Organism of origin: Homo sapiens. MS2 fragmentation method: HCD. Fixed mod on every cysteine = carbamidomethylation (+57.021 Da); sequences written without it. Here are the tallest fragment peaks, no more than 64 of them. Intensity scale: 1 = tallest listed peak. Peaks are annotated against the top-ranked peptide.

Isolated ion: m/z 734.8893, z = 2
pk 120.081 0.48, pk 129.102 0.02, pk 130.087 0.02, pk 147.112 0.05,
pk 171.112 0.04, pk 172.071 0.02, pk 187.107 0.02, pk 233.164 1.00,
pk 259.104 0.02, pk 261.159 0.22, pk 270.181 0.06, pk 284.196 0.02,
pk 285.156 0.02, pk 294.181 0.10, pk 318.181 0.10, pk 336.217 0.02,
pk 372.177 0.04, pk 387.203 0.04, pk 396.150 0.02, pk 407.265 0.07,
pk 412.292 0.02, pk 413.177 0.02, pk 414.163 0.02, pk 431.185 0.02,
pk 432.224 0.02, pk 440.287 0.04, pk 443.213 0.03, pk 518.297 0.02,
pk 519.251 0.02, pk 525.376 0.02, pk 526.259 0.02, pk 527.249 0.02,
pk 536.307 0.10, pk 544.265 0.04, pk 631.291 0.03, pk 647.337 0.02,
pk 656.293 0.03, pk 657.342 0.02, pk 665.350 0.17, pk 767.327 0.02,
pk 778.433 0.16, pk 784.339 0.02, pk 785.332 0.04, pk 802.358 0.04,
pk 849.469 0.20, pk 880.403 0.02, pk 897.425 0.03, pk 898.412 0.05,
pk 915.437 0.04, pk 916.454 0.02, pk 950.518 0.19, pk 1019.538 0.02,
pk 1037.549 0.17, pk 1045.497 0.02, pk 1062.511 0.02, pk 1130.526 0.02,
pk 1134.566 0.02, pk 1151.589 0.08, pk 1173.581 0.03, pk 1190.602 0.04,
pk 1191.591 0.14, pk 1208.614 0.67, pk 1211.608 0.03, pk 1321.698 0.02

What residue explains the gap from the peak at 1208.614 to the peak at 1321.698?
That is a gap of 113.084, so it matches leucine or isoleucine (L/I) (residue mass 113.084).

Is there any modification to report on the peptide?
Yes: deamidation on Q9.

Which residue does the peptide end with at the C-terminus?
Lysine (K)

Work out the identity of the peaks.
y1 = 147.11, y2 = 294.18, y3 = 407.27, y4 = 536.31, y5 = 665.35, y6 = 778.43, y7 = 849.47, y8 = 950.52, y9 = 1037.55, y10 = 1151.59, y11 = 1208.61, y12 = 1321.70, b2 = 261.16, b3 = 318.18, b4 = 432.22, b5 = 519.25, b10 = 1062.51, y1-H2O = 129.10, y1-NH3 = 130.09, y4-H2O = 518.30, y5-H2O = 647.34, y9-H2O = 1019.54, y10-NH3 = 1134.57, y11-H2O = 1190.60, y11-NH3 = 1191.59, a2 = 233.16, IG internal = 171.11, GN internal = 172.07, GNS internal = 259.10, IGN internal = 285.16, IQ[+0.9840]E internal = 372.18, AIQ[+0.9840]E internal = 443.21, imm F = 120.08

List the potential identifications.
FIGNSTAIQ[+0.9840]ELFK
ID confidence: 99%

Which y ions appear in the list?
y1, y2, y3, y4, y5, y6, y7, y8, y9, y10, y11 and y12.